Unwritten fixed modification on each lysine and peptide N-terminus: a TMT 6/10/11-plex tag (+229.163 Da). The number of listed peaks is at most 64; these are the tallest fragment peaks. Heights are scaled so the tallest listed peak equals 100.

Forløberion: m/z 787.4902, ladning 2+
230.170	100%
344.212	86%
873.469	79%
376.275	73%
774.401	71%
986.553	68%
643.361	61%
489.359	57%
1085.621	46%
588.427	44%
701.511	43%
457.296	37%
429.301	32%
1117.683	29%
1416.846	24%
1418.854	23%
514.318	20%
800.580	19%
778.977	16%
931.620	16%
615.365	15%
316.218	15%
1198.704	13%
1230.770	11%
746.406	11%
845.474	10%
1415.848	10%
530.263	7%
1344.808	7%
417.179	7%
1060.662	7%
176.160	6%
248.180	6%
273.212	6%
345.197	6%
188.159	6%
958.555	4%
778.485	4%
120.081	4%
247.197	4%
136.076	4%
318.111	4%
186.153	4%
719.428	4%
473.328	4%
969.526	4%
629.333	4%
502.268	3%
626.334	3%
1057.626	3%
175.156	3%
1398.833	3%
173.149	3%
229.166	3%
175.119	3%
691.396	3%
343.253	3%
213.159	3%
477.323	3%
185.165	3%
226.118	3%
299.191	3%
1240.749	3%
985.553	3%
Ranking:
1) NIGEMVLVLK [near certain]
Modified residues: only the fixed ones; Molecular formula: C66[13C]8H130N14[15N]2O18S; Error: -1.3 ppm; Matched intensity: 86%; Protein match: Coatomer subunit beta (betaCOP, P45437); Residues: 350-359; Observed mass: 1572.966 Da
Fragment matches: int. VL-CO (185.165); int. VL (213.159); tag ion (230.170); a1+ (316.218); int. GEM (318.111); b1+ (344.212); y1+ (376.275); int. GEMV (417.179); a2+ (429.301); b2+ (457.296); y2+ (489.359); b3+ (514.318); y3+ (588.427); a4+ (615.365); b4-NH3+ (626.334); b4+ (643.361); y4+ (701.511); a5+ (746.406); b5+ (774.401); parent-H2O++ (778.485); parent-NH3++ (778.977); y5+ (800.580); a6+ (845.474); b6+ (873.469); y6+ (931.620); a7+ (958.555); b7-NH3+ (969.526); b7+ (986.553); a8+ (1057.626); y7+ (1060.662); b8+ (1085.621); y8+ (1117.683); b9+ (1198.704); y9+ (1230.770)

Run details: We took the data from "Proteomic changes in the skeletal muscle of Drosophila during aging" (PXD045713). Sample source (organism): Drosophila melanogaster. Experimental condition: run type: fraction series; strain: w1118; material: thorax (skeletal muscle), male; mixed conditions: age 1 week and 8 weeks; fraction: 9. Proteolysis was carried out with trypsin. Note that the data were acquired on Orbitrap Fusion with HCD fragmentation.